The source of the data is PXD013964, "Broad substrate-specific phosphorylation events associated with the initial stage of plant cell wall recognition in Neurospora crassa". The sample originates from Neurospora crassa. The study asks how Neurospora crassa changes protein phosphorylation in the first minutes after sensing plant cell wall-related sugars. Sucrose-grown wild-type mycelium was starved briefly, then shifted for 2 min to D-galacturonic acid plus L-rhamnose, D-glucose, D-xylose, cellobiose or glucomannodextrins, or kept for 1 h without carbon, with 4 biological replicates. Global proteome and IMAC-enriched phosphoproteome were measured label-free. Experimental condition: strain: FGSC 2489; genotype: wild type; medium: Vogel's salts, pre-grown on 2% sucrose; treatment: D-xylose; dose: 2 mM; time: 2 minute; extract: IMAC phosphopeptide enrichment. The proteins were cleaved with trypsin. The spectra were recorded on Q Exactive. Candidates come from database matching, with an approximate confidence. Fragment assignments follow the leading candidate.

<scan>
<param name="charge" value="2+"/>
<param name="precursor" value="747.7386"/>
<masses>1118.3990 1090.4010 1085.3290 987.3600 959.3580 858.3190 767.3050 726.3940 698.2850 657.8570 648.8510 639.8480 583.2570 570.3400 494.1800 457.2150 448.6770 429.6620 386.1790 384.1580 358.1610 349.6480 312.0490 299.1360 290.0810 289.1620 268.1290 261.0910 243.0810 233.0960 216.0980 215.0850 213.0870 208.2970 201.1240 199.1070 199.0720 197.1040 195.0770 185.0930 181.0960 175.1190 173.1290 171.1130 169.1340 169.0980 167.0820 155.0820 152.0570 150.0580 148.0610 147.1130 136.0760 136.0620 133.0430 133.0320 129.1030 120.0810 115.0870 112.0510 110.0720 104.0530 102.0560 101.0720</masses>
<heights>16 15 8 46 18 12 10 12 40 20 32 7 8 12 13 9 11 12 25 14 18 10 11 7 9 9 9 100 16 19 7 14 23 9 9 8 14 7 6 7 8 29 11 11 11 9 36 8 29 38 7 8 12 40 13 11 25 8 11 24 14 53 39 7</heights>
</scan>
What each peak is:
immonium E: 102.0560
immonium M: 104.0530
immonium C(cam): 133.0430
y1: 150.0580
b2-NH3: 197.1040
y2-H2O: 261.0910
b8-H3PO4++: 349.6480
b4: 386.1790
b9-H3PO4++: 429.6620
b5: 457.2150
b10-H3PO4++: 494.1800
b7-H3PO4: 583.2570
b8-H3PO4: 698.2850
b9-H3PO4: 858.3190
b10-H3PO4: 987.3600
b10: 1085.3290
b11-H3PO4: 1118.3990
Sequence: GRGDAGS(+79.97)DC(+57.02)EMEM (almost certain)
Modified residues: phosphorylation on S7 and carbamidomethylation on C9
Molecular formula: C51H84N17O27PS3
Monoisotopic mass: 1493.4622 Da
Precursor error: +0.3 ppm
Share of listed intensity explained: 40%
Bonds covered: 4 of 12
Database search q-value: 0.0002
Protein match: Uncharacterized protein (NCU08793, U9W5H7)
Position in protein: 476-488
Observed mass: 1493.463 Da